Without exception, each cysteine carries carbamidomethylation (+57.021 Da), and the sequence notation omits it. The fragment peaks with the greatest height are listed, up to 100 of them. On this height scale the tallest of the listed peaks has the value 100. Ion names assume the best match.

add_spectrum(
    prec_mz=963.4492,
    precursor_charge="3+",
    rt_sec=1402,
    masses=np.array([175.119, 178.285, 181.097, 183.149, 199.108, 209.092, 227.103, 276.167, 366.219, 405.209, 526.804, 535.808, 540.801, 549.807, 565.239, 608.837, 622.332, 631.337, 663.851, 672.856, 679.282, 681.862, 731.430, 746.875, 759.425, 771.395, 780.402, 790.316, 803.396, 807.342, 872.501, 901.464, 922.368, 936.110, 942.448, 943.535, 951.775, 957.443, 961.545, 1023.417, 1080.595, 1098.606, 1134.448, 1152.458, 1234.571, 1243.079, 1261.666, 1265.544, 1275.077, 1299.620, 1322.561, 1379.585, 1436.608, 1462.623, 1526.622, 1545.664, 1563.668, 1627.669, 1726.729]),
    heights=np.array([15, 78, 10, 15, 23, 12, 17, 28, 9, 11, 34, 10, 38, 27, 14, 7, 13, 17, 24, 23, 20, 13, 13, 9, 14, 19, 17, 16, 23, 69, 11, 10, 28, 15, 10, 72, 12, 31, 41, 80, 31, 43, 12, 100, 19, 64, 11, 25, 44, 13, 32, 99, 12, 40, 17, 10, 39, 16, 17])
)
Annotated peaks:
175.119 → y1
199.108 → a2
209.092 → b2-H2O
227.103 → b2
276.167 → y2
405.209 → y3
540.801 → b10-H2O^2
549.807 → b10^2
565.239 → y4
622.332 → b11-H2O^2
631.337 → b11^2
672.856 → b12-H2O^2
679.282 → y5
681.862 → b12^2
790.316 → y6-NH3
803.396 → b15-H2O^2
807.342 → y6
872.501 → b8-H2O
922.368 → y7
943.535 → b9-H2O
957.443 → prec-H2O^3
961.545 → b9
1023.417 → y8
1080.595 → b10-H2O
1098.606 → b10
1134.448 → y9-H2O
1152.458 → y9
1243.079 → y22-CH4SO^2
1261.666 → b11
1265.544 → y10
1275.077 → y22^2
1322.561 → y11
1379.585 → y12
1462.623 → y13-CH4SO
1526.622 → y13
1563.668 → y14-CH4SO
1627.669 → y14
1726.729 → y15-CH4SO
Rank 1: EPIPVRPTAHYTM(ox)GGIETDQNCETR, 0.99
Modifications: oxidation on M13
Monoisotopic mass: 2887.3229 Da
Matched intensity: 77%
Bond coverage: 18 of 24
Protein: Fumarate reductase flavoprotein subunit (frdA, P00363)
Location: 347-371
Organism: Escherichia coli
Order not shown by the fragments: E1-P2, P4-A9

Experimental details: In terms of species, the sample is from Escherichia coli. The study develops and validates false-discovery-rate estimation for protein-protein interactions identified by crosslinking mass spectrometry in E. coli. In this dataset, complexes affinity-purified from E. coli K12 strains with endogenously SPA-tagged RpoB, NusG or YacL were crosslinked with the photoactivatable crosslinker sulfo-SDA. Crosslinked peptides were separated by size exclusion and acquired per fraction in duplicate injections to map the binding site of YacL on RNA polymerase. Conditions of this sample: run type: fraction series; strain: K12; material: affinity pull-down eluate from cell lysate; genotype: SPA-tagged nusG; treatment: anti-FLAG pull-down, bait NusG; extract: sulfo-SDA crosslinked tryptic peptides, peptide size exclusion fraction; fraction: SEC fraction 08. The digestion used trypsin. These spectra were measured on Orbitrap Fusion Lumos.